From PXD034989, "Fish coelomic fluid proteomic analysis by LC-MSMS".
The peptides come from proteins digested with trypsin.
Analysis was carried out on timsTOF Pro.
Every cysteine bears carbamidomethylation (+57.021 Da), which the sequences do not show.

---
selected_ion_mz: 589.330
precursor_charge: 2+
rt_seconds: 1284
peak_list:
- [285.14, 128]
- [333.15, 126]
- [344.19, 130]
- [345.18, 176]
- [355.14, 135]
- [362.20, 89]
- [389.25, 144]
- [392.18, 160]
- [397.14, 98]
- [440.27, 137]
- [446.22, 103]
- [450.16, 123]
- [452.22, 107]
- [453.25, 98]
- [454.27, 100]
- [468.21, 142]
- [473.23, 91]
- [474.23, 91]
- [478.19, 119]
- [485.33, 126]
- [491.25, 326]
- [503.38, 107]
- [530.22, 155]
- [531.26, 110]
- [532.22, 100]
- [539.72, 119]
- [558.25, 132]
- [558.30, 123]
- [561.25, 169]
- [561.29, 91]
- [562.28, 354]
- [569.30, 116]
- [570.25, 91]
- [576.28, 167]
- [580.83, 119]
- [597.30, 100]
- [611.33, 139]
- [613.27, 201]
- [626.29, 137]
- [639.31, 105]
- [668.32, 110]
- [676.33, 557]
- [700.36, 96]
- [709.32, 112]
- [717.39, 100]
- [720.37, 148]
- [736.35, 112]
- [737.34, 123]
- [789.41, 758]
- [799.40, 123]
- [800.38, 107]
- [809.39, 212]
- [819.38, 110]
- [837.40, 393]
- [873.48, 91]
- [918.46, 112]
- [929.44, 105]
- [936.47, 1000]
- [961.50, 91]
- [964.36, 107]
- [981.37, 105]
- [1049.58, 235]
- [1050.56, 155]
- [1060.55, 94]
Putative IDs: {"KLFLNAEGSAK": 0.99}
Mods: none; Formula: C53H88N14O16; Monoisotopic mass: 1176.6503 Da; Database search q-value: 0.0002; Precursor neutral mass: 1176.645 Da
Identified fragments: 362.20 (y4); 491.25 (y5); 562.28 (y6); 676.33 (y7); 789.41 (y8); 936.47 (y9); 1049.58 (y10); 389.25 (b3); 873.48 (b8); 344.19 (y4-H2O); 345.18 (y4-NH3); 473.23 (y5-H2O); 918.46 (y9-H2O); 580.83 (p-NH3^2+)